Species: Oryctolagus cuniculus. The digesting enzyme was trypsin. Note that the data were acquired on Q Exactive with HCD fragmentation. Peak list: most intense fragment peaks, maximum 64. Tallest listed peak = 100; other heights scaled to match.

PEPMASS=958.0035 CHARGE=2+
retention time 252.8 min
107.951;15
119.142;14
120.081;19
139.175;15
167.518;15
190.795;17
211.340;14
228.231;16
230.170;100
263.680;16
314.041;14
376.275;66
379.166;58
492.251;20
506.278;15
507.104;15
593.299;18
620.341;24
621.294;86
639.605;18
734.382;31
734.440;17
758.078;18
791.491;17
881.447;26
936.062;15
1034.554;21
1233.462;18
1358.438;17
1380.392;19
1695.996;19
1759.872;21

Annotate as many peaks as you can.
{"intact tag": 230.170, "b3+": 621.294, "y1+": 376.275, "b1+": 379.166, "b4+": 734.382, "b5+": 881.447, "y3+": 620.341, "y7+": 1034.554, "b2+": 492.251, "Imm-F": 120.081, "a3+": 593.299}

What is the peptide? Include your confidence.
[+229.1629]-C[+45.9877]LELFTELAEDK[+229.1629]
Est. probability: 0.99

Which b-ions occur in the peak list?
b1, b2, b3, b4 and b5.

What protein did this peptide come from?
Heat shock protein HSP 90-alpha (HSP90AA1, P30946), residues 396 to 407.

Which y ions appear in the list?
y1, y3 and y7.